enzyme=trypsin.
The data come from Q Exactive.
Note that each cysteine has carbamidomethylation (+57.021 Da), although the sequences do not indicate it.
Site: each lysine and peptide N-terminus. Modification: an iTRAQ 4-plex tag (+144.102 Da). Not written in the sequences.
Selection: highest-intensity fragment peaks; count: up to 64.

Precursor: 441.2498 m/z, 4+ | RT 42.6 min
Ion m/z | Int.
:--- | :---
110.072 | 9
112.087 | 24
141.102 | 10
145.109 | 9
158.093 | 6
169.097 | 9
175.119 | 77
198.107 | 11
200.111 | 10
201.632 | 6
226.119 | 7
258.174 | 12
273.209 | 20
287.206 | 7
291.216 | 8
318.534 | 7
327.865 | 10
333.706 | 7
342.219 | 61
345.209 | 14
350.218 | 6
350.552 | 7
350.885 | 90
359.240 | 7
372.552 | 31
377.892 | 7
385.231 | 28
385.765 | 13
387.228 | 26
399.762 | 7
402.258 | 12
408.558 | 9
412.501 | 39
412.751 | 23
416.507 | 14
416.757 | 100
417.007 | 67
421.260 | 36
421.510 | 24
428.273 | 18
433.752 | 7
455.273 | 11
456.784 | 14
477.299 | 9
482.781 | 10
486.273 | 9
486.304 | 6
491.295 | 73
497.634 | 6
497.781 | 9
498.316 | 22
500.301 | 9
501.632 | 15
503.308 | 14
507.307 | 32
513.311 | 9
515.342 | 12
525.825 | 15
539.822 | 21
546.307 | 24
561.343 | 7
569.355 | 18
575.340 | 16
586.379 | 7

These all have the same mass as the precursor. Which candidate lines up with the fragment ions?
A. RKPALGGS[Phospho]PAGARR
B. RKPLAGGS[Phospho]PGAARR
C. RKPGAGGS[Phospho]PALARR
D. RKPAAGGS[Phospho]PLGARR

C: RKPGAGGS[Phospho]PALARR.

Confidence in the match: 0.99
Peak annotations:
mz,ion
416.757,prec-H3PO4 4+
175.119,y1
491.295,b8-H3PO4 2+
417.007,prec-H3PO4 4+ iso1
342.219,y6 2+
385.231,y3-NH3
546.307,y12-H3PO4 2+
112.087,immonium R-NH3
498.316,y4-NH3
539.822,b9-H3PO4 2+
428.273,b6 2+
569.355,y5-NH3
575.340,b10-H3PO4 2+
456.784,b7 2+
402.258,y3
515.342,y4
258.174,y4 2+
141.102,internal-PA-CO
145.109,whole tag
497.781,y11-H3PO4 2+
169.097,internal-PA
333.706,y6-NH3 2+
226.119,internal-PGA
433.752,y9-H3PO4 2+
399.762,b5 2+
586.379,y5
287.206,b2 2+
201.632,y3 2+
158.093,y1-NH3